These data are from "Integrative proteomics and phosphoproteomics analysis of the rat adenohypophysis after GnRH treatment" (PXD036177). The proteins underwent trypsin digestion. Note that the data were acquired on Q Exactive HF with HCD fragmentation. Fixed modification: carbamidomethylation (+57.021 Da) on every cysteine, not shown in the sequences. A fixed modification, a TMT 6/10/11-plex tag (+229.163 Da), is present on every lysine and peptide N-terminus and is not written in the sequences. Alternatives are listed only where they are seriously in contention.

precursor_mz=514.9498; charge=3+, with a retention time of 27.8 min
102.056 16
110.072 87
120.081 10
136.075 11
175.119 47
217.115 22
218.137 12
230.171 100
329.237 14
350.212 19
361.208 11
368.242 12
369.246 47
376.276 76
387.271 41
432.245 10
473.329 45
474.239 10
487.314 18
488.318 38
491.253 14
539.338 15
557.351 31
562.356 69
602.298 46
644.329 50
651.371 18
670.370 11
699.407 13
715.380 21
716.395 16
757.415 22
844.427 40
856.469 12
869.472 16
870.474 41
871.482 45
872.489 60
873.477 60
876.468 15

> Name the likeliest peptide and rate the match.
DEQIEHWK [99%]

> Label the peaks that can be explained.
102.056	imm. E
110.072	imm. H
230.171	tag ion
350.212	y3^2
376.276	y1
474.239	b2
491.253	b6^2
562.356	y2
602.298	b3
699.407	y3
715.380	b4
844.427	b5